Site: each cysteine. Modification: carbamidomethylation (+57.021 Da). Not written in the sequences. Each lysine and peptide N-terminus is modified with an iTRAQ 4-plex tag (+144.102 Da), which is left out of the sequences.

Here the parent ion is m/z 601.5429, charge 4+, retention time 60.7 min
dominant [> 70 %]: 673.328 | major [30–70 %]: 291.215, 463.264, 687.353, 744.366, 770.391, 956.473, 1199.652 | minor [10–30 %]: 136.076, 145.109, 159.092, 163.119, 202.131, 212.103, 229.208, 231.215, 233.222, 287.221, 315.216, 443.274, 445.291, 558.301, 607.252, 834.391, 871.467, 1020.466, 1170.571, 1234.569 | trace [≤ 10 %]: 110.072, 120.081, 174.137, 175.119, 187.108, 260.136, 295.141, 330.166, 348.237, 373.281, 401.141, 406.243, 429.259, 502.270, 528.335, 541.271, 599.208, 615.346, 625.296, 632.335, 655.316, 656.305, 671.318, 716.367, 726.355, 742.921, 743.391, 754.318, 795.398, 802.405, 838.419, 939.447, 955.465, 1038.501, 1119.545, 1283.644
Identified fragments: immonium H at 110.072, cleaved tag at 145.109, immonium W at 159.092, a1+ at 174.137, b1+ at 202.131, internal PN at 212.103, a2+ at 287.221, y1+ at 291.215, b2+ at 315.216, internal TLD at 330.166, y2+ at 406.243, b3+ at 443.274, y3+ at 463.264, b4-NH3+ at 541.271, b4+ at 558.301, b5-H2O+ at 655.316, b5-NH3+ at 656.305, b5+ at 673.328, y5+ at 687.353, a6+ at 716.367, b6-H2O+ at 726.355, b6+ at 744.366, y6-CH4SO+ at 770.391, y6+ at 834.391, b8+ at 955.465, y7-CH4SO+ at 956.473, y7+ at 1020.466, b9-H2O+ at 1038.501, y8+ at 1119.545, y9-CH4SO+ at 1170.571, y9+ at 1234.569, y10-CH4SO+ at 1283.644
Sequences that fit:
  GIQDDAPNTLDVWM(+15.99)SHGDK, 99%
Mods: oxidation on M14
Explained intensity: 66%
Cleavages seen: 15 of 18
Order taken from the database: P7-N8, T9-L10, S15-H16

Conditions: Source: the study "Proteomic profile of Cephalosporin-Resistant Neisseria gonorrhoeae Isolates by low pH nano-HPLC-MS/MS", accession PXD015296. Derived from Neisseria gonorrhoeae. Cells grown 20 h on GC agar, lysed in urea/SDS with sonication, reduced, alkylated, acetone-precipitated, trypsin-digested, iTRAQ 4plex labelled and pooled; high-pH RP fractionation into 12 fractions; nano-LC C18 on Q Exactive. Conditions of this sample: material: cells; medium: GC agar; time: 20 h growth; extract: whole-cell lysate, tryptic peptides; itraq channels: reference strain ATCC 49226 (114) and three cephalosporin-resistant clinical isolates (115, 116, 117). For digestion, trypsin was used. For these measurements the instrument was Q Exactive.